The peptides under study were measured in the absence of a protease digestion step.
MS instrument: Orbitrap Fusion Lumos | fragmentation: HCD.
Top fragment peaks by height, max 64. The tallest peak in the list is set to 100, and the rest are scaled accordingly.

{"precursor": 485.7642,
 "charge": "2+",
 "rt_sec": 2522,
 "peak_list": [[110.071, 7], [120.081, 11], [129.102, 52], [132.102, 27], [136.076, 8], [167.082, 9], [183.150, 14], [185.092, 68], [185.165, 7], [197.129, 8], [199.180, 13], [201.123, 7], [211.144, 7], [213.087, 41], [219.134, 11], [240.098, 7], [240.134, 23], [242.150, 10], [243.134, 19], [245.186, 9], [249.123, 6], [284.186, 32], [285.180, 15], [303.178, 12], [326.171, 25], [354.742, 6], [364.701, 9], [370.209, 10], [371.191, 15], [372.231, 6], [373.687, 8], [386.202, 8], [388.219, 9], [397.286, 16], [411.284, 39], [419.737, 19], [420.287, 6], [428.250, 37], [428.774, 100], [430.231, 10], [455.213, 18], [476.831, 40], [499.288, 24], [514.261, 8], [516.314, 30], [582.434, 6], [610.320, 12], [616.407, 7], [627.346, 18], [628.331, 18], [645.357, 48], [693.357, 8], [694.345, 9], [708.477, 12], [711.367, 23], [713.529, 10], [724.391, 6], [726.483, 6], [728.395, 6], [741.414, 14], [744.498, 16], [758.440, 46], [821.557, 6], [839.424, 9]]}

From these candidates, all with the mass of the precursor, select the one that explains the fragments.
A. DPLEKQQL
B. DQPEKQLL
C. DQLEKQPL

A
The matched b and y ions number 11 for A, 4 for B and 3 for C.

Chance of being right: 99%
Fragment ions: 132.10 y(1), 183.15 internal PL-CO, 185.09 a(2), 211.14 internal PL, 213.09 b(2), 242.15 y(2)-H2O, 243.13 y(2)-NH3, 326.17 b(3), 370.21 y(3)-H2O, 371.19 y(3)-NH3, 386.20 internal EKQ, 388.22 y(3), 419.74 y(7)-NH3++, 428.25 y(7)++, 455.21 b(4), 499.29 y(4)-NH3, 514.26 internal EKQQ, 516.31 y(4), 627.35 y(5)-H2O, 628.33 y(5)-NH3, 645.36 y(5), 693.36 b(6)-H2O, 694.35 b(6)-NH3, 711.37 b(6), 741.41 y(6)-NH3, 758.44 y(6), 839.42 b(7)